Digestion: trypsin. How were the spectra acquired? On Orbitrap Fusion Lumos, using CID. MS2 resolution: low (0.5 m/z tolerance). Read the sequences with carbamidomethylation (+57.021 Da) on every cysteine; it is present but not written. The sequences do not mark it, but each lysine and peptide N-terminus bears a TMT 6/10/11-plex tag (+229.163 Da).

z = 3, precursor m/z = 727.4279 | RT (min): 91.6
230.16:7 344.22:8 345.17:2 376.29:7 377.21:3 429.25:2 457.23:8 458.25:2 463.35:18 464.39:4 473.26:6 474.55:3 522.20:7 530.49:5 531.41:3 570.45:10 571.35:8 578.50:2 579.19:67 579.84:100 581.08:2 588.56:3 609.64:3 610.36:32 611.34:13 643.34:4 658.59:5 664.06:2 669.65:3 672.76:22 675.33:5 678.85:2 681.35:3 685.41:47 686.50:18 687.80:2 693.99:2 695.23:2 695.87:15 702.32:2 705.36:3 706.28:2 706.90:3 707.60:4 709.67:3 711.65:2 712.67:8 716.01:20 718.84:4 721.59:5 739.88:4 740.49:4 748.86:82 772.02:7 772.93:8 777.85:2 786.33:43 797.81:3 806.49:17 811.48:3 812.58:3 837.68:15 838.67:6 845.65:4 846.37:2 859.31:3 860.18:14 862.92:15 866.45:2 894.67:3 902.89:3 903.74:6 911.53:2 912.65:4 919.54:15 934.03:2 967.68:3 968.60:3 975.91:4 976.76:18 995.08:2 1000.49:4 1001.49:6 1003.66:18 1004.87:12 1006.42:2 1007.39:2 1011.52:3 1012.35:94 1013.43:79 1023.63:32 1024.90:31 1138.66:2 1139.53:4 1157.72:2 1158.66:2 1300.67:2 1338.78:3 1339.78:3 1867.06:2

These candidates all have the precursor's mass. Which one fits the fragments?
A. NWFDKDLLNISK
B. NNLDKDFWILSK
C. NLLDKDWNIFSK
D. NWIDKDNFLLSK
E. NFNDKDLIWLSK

Option C.

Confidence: 99%
Marked peaks: 376.29 (y1) | 463.35 (y2) | 610.36 (y3) | 837.68 (y5) | 1023.63 (y6) | 1138.66 (y7) | 748.86 (y8(2+)) | 862.92 (y10(2+)) | 344.22 (b1) | 457.23 (b2) | 570.45 (b3) | 685.41 (b4) | 1157.72 (b6) | 579.84 (b6(2+)) | 672.76 (b7(2+)) | 786.33 (b9(2+)) | 429.25 (a2) | 458.25 (b2 13C) | 464.39 (y2 13C) | 611.34 (y3 13C) | 686.50 (b4 13C) | 838.67 (y5 13C) | 1158.66 (b6 13C)